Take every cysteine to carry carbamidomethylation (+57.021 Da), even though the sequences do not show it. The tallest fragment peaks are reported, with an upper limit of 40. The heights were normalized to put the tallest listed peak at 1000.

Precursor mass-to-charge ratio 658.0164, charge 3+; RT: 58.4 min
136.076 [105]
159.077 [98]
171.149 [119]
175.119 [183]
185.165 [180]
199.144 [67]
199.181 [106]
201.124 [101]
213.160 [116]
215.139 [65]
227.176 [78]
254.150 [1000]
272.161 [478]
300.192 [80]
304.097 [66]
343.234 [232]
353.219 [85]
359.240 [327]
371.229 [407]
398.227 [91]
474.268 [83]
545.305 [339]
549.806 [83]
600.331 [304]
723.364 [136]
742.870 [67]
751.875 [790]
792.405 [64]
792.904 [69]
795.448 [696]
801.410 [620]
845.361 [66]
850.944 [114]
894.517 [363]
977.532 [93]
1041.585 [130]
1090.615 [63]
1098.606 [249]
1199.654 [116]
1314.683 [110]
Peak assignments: b2 159.077 | internal VV-CO 171.149 | y1 175.119 | internal LV-CO 185.165 | internal VV 199.144 | internal SL 201.124 | internal LV 213.160 | b3-H2O 254.150 | b3 272.161 | internal SLV 300.192 | internal GMD 304.097 | a4 343.234 | b4-H2O 353.219 | y3 359.240 | b4 371.229 | y7++ 398.227 | y4 474.268 | y5 545.305 | y10++ 549.806 | y11++ 600.331 | y13++ 723.364 | y14-H2O++ 742.870 | y14++ 751.875 | y15-H2O++ 792.405 | y15-NH3++ 792.904 | y7 795.448 | y15++ 801.410 | y16++ 850.944 | y8 894.517 | y9 1041.585 | y10 1098.606 | y11 1199.654 | y12 1314.683
Ranking:
#1 ASLVVGMDTGFVHIADALR - firm
Mods: none; Theoretical neutral mass: 1971.0248 Da; Intensity explained: 93%; Bond coverage: 15 of 18; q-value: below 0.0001; Stretches of unproven order: A1-S2, H13-I14, A17-L18

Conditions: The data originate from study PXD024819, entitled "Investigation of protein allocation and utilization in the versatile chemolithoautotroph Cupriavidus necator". Origin (species): Cupriavidus necator H16. Experimental condition: strain: H16 (DSM 428); genome: GCA_000009285.2; material: whole cells; setting: chemostat steady state; medium: minimal medium, ammonium limitation (fructose carbon source); dilution rate: 0.25 per hour. Enzyme: trypsin. The mass spectrometer used was Q Exactive HF, with HCD as the fragmentation method.